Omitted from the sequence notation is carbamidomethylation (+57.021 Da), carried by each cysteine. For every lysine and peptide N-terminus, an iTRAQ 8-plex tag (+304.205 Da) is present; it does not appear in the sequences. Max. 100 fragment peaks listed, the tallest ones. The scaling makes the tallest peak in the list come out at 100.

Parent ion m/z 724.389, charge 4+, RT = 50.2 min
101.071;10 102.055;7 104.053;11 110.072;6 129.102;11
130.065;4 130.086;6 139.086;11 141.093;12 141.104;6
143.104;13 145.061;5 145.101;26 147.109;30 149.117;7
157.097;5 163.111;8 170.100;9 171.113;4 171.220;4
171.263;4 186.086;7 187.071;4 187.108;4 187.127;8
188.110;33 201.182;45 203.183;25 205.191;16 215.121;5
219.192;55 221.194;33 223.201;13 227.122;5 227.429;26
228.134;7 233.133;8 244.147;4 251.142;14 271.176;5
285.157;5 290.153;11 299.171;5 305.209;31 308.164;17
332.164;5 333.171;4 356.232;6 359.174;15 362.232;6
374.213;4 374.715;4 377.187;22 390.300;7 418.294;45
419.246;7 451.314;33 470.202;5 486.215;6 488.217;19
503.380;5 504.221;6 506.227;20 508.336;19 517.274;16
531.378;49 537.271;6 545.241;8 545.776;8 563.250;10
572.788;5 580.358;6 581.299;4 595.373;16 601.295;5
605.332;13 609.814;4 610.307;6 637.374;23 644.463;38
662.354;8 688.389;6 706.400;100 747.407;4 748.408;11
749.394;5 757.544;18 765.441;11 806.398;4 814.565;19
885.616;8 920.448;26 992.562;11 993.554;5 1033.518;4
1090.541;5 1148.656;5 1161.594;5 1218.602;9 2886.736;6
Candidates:
#1 GGWGSGNLGAGMAGGLVGVGGIQGEK [very strong]
PTMs: only the fixed ones
Molecular formula: C111[13C]14H204N36[15N]2O38S
Monoisotopic mass: 2893.5330 Da
Explained intensity: 20%
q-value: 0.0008
Neutral mass: 2893.527 Da
Residues whose order the peaks leave open: M12-V17, G18-V19, G20-I22
Explained peaks: 451.31 y_1, 305.21 cleaved tag, 920.45 b_7, 637.37 y_3, 605.33 b_3, 765.44 y_4, 992.56 y_7, 104.05 M immonium, 748.41 y_4-17, 101.07 Q immonium, 1218.60 b_11, 662.35 b_4, 102.06 E immonium, 419.25 b_2, 580.36 y_2, 362.23 b_1, 1090.54 b_9, 1148.66 y_9, 749.39 b_5, 1161.59 b_10, 374.72 y_4-17(2+), 806.40 b_6, 374.21 y_4-18(2+), 1033.52 b_8

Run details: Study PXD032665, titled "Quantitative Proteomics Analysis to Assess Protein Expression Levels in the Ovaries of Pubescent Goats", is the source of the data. Organism: Capra hircus. Sample conditions: strain: Anhui white goat; material: ovary; itraq mix: prepubertal and pubertal ovaries. enzyme=trypsin. The peptides were measured on Q Exactive HF.